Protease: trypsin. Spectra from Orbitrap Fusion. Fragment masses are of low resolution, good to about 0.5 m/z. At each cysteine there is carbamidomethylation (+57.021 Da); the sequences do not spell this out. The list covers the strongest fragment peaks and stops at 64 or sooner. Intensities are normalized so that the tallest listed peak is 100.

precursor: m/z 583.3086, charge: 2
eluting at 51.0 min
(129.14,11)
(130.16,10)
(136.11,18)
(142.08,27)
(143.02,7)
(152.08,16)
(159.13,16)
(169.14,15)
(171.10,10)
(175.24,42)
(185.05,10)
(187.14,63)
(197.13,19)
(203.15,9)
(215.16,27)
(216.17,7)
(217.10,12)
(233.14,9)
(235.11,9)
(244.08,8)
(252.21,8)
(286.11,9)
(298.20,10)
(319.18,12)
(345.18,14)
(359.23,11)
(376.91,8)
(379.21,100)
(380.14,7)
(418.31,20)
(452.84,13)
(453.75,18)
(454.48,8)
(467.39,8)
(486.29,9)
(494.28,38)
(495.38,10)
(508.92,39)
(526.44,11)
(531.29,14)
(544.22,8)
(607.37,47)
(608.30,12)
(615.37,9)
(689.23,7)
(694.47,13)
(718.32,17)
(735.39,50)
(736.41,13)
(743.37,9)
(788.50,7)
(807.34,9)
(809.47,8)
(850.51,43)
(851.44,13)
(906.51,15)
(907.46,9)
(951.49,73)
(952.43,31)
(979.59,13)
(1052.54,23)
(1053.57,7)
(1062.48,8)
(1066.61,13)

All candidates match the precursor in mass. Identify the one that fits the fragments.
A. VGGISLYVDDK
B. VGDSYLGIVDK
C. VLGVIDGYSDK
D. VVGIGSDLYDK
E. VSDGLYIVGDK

The answer is E. For the b and y ions, the match counts are 3 for A, 4 for B, 1 for C, 1 for D and 9 for E.

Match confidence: firm
Labelled peaks: 187.14 = b2; 418.31 = y4; 136.11 = immonium Y; 159.13 = a2; 169.14 = b2-H2O; 531.29 = y5; 1066.61 = y10; 694.47 = y6; 979.59 = y9; 319.18 = y3; 129.14 = y1-H2O; 359.23 = b4; 807.34 = y7; 244.08 = y2-H2O; 454.48 = b5-H2O